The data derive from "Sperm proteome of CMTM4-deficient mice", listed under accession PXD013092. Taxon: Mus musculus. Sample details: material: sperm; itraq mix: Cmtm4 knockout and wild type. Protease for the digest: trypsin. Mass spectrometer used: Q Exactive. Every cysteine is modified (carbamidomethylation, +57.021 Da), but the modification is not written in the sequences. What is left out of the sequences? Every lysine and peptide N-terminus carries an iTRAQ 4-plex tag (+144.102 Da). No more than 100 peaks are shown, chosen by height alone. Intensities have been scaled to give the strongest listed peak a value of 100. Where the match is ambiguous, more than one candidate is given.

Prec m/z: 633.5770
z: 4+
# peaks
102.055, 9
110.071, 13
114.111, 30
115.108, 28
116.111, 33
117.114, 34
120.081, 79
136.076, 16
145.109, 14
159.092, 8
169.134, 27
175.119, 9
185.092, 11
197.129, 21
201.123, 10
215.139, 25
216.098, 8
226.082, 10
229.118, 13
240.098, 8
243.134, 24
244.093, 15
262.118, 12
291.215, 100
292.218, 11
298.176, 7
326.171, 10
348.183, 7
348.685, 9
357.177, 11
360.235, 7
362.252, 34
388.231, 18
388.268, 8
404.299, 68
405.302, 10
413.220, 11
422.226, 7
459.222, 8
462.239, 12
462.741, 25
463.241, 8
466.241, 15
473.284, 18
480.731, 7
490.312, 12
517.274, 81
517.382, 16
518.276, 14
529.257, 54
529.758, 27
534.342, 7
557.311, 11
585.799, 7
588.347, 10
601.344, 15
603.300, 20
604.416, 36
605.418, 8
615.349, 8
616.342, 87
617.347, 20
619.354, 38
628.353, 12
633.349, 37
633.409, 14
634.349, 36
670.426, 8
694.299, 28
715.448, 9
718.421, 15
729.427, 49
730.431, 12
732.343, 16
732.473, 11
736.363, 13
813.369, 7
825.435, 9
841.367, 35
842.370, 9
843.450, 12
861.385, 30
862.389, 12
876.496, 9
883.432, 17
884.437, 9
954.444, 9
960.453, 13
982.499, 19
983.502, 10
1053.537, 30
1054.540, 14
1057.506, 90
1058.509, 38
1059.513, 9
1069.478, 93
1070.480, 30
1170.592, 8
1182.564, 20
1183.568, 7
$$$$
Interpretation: SGVEVLFNELEIPVEEHSFGR
Conf.: firm
Molecular formula: C111[13C]3H175N28[15N]O36 | Precursor error: -1.4 ppm | Cleavages seen: 13 of 20 | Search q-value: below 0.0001 | Taxon: Mus musculus | Stretches of unproven order: S1-V3, N8-E11, S18-G20
Annotation:
y1	175.12
y4	466.24
y5	603.30
y6	732.34
y7	861.39
y8	960.45
y8++	480.73
y9	1057.51
y9++	529.26
y10	1170.59
y10++	585.80
b3	388.23
b4	517.27
b5	616.34
b6	729.43
b7	876.50
a3	360.24
a5	588.35
int PVE	326.17
int NEL	357.18
imm(E)	102.06
imm(H)	110.07
imm(F)	120.08
cleaved tag	145.11
reporter	114.11
reporter	115.11
reporter	116.11
reporter	117.11
b4 M+1	518.28
y9++ M+1	529.76
b5 M+1	617.35
b6 M+1	730.43
y7 M+1	862.39
y9 M+1	1058.51
y9 M+2	1059.51